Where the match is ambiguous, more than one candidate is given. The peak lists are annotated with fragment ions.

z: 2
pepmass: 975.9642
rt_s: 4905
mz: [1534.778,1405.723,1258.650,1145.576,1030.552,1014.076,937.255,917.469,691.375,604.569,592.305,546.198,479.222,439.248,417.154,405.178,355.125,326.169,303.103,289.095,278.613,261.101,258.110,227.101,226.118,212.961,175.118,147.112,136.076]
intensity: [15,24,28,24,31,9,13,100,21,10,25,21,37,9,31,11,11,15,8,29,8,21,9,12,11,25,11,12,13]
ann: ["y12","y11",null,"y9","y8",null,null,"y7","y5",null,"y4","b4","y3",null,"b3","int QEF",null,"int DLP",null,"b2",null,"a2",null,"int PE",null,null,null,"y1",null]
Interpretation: NC(pam)QEFLDLPEVINW(diox)K
Probability correct: 90%
Theoretical neutral mass: 1949.9193 Da
Error: -2.8 ppm
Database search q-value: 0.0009
Observed mass: 1949.914 Da
Order not fixed by the main ion series: N1-C2, F5-L6, P9-E10, N13-W14

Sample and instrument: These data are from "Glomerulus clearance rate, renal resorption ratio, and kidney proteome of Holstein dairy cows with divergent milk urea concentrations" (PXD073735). Species: Bos taurus. Recorded for this sample: strain: German Holstein; material: kidney cortex and medulla; medium: total mixed ration, 15% crude protein. Peptides were generated by digestion with trypsin. For these measurements the instrument was Q Exactive HF.